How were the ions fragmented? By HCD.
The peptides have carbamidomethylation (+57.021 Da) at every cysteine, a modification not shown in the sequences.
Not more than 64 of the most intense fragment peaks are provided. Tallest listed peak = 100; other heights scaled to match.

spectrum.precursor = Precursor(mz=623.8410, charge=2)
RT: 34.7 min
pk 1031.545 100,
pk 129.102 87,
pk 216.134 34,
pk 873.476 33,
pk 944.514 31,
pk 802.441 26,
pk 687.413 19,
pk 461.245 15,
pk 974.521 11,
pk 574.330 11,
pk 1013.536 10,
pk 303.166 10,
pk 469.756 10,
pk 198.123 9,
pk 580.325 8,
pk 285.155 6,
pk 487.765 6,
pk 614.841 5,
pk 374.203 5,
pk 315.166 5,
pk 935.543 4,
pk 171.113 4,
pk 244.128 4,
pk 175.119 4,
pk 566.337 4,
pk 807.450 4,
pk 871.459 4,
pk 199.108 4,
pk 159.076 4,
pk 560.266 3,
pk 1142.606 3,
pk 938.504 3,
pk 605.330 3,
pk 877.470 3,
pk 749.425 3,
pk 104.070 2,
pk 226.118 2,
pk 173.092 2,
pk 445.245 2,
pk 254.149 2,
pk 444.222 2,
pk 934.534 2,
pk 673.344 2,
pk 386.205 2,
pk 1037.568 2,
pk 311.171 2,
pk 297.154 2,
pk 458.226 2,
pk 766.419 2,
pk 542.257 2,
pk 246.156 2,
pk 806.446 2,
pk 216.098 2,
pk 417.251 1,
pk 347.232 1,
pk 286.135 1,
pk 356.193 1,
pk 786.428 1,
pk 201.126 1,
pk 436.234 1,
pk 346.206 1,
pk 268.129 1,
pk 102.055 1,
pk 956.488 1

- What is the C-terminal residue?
  R, that is, arginine.

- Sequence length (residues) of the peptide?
  12 residues long.

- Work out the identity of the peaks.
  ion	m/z
y1 +R	175.119
y2 +A	246.156
y4 +SQ	461.245
y5 +I	574.330
y6 +L	687.413
y7 +D	802.441
y9 +AA	944.514
y10 +S	1031.545
y11²⁺ +K	580.325
b2 +SK	216.134
b3 +S	303.166
b4 +A	374.203
b6 +AD	560.266
b7 +L	673.344
b8 +I	786.428
y4-NH3	444.222
y10-H2O	1013.536
y11-NH3	1142.606
b2-H2O	198.123
b2-NH3	199.108
b3-H2O	285.155
b4-H2O	356.193
b6-H2O	542.257
a4	346.206
precursor-H2O²⁺	614.841
int. SA	159.076
int. SQ	216.098

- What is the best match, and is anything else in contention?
  SKSAADLISQAR
Confidence: firm

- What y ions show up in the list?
  y1, y2, y4, y5, y6, y7, y9, y10 and y11.

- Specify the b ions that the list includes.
  b2, b3, b4, b6, b7 and b8.

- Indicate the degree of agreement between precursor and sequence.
  The calculated m/z equals 623.8411; accordingly, the error equals -0.2 ppm.